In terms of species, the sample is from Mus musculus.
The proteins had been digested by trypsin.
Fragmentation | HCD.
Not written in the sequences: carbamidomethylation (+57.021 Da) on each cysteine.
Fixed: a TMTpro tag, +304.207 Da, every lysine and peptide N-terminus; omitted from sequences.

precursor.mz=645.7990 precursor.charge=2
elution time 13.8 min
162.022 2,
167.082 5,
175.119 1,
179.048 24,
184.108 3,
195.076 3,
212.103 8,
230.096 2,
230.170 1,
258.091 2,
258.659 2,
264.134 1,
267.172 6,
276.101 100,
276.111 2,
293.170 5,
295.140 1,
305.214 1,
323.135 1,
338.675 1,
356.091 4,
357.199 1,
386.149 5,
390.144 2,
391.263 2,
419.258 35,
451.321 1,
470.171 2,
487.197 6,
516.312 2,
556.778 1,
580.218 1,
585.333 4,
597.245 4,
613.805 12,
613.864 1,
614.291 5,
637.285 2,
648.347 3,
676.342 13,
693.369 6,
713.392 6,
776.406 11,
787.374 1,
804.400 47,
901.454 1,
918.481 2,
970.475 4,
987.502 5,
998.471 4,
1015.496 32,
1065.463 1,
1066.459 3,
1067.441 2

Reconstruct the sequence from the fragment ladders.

Neutral precursor mass: 1289.583 Da, from m/z 645.7990 at charge 2+.

The y ions, taken from the C-terminus, build up from water plus a proton (19.018):
y1 179.048: +160.030 = C(+57.02)
y2 276.101: +97.053 = P
y3 390.144: +114.043 = N
y4 487.197: +97.053 = P
Intact peptide (MH+) less the final y ion: 803.39 = a gap that this step does not resolve

Reading from the N-terminal end, the b series starts at a proton (1.007):
b1 419.258: +418.251 = N with the terminal +304.21
b2 516.312: +97.054 = P
b3 676.342: +160.030 = C(+57.02)
b4 804.400: +128.058 = Q
b5 901.454: +97.054 = P
b6 1015.496: +114.042 = N
From the final b ion to the whole peptide (MH+ minus water): 257.08 = a gap that fits C(+57.02) + P, or E + Q (order open)

The peptide comes out as NPCQPNPC, calculated mass 1289.582 Da.

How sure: very strong
Peak identities:
- 276.101: y(2)
- 804.400: b(4)
- 419.258: b(1)
- 1015.496: b(6)
- 179.048: y(1)
- 676.342: b(3)
- 776.406: a(4)
- 212.103: PN internal
- 487.197: y(4)
- 987.502: a(6)
- 386.149: PCQ internal
- 597.245: PCQPN internal
- 998.471: b(6)-NH3
- 184.108: PN-CO internal
- 648.347: a(3)
- 258.091: y(2)-H2O
- 637.285: prec-NH3^2
- 470.171: y(4)-NH3
- 391.263: a(1)
- 390.144: y(3)
- 516.312: b(2)
- 305.214: whole tag
- 787.374: b(4)-NH3
- 901.454: b(5)